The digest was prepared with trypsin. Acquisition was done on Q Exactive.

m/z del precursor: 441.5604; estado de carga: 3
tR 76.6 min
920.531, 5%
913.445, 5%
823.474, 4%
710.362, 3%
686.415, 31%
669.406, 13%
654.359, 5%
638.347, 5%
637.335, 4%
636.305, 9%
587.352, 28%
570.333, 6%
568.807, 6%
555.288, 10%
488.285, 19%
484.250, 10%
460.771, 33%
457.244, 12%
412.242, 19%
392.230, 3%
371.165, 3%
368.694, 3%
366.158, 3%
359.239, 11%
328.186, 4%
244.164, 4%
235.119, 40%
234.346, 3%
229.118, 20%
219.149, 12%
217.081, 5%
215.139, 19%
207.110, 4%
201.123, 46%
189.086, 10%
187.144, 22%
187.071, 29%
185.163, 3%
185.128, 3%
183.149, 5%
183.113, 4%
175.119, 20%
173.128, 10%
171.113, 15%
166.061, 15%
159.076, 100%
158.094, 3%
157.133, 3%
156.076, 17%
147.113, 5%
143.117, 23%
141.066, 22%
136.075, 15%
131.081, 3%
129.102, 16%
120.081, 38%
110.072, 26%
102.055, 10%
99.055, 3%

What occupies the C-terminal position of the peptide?
That is arginine (R).

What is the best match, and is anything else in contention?
DASEPHVVEAIR (99%)

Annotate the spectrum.
immonium E 102.06, immonium H 110.07, AI-CO internal 157.13, y1-NH3 158.09, a2 159.08, y1 175.12, AI internal 185.13, b2 187.07, SE-CO internal 189.09, VE-CO internal 201.12, SE internal 217.08, VE internal 229.12, PH internal 235.12, VVE internal 328.19, y3 359.24, y7^2 412.24, y8^2 460.77, y4 488.29, y10^2 568.81, y5-NH3 570.33, y5 587.35, y6 686.42, y7 823.47, y8 920.53